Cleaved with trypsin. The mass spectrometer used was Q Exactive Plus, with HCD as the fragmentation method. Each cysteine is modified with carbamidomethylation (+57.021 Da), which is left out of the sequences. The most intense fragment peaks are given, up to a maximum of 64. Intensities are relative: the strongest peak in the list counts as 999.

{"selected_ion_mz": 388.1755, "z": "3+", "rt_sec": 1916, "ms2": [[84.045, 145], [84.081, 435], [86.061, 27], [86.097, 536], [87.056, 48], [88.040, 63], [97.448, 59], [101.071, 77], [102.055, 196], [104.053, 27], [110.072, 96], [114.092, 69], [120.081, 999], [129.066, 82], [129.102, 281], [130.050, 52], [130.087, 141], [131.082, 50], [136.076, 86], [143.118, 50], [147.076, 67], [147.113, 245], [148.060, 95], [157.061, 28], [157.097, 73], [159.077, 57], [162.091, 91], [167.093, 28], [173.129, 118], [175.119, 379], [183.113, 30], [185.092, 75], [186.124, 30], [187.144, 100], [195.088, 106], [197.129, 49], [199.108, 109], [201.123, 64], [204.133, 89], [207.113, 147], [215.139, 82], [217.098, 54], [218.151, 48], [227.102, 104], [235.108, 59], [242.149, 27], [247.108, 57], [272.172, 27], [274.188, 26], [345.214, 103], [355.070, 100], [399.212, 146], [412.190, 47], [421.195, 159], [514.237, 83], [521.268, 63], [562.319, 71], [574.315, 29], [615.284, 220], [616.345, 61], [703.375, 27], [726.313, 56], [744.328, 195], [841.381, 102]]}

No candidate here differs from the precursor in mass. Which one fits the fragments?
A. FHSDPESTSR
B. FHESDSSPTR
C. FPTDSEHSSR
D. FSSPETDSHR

FSSPETDSHR, labeled D. Looking at matched b and y ions, we get 1 for A, 1 for B, 2 for C and 8 for D.

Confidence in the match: 99%
Peaks accounted for: 84.045 is immonium E-H2O, 88.040 is immonium D, 102.055 is immonium E, 110.072 is immonium H, 120.081 is immonium F, 175.119 is y1, 207.113 is a2, 217.098 is b2-H2O, 235.108 is b2, 399.212 is y3, 412.190 is y7-H2O^2, 421.195 is y7^2, 514.237 is y4, 615.284 is y5, 726.313 is y6-H2O, 744.328 is y6, 841.381 is y7